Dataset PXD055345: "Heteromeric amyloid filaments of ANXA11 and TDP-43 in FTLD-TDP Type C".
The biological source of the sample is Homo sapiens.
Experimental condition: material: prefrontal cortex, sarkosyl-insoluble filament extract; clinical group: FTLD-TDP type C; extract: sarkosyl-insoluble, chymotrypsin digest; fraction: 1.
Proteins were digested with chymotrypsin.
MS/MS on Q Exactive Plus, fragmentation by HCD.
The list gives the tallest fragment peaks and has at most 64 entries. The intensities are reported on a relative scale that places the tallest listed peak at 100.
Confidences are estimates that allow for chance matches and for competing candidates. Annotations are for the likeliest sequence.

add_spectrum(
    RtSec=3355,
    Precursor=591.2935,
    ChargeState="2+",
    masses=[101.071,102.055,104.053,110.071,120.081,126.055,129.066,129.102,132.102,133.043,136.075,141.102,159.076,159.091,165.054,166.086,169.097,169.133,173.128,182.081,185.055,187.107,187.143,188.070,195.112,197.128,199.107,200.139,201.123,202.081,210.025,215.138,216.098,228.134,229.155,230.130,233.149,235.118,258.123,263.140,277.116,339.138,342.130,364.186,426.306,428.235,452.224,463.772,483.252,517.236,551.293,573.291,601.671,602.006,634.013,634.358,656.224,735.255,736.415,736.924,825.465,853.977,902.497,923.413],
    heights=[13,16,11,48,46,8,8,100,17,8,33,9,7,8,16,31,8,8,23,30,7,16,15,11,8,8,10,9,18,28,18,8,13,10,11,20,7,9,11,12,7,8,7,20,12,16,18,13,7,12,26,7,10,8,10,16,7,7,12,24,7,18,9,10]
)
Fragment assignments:
| m/z | ion |
|---|---|
| 102.055 | imm. E |
| 110.071 | imm. H |
| 132.102 | y1 |
| 185.055 | b2-NH3 |
| 202.081 | b2 |
| 215.138 | y2-H2O |
| 233.149 | y2 |
| 339.138 | b3 |
| 452.224 | b4 |
| 517.236 | b10-NH3^2+ |
| 551.293 | b5 |
Call: NSHLVPEDGTL (0.99)
Modifications: none
Molecular formula: C50H80N14O19
Theoretical neutral mass: 1180.5724 Da
Error: +0.0 ppm
Share of listed intensity explained: 20%
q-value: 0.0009
Organism: Homo sapiens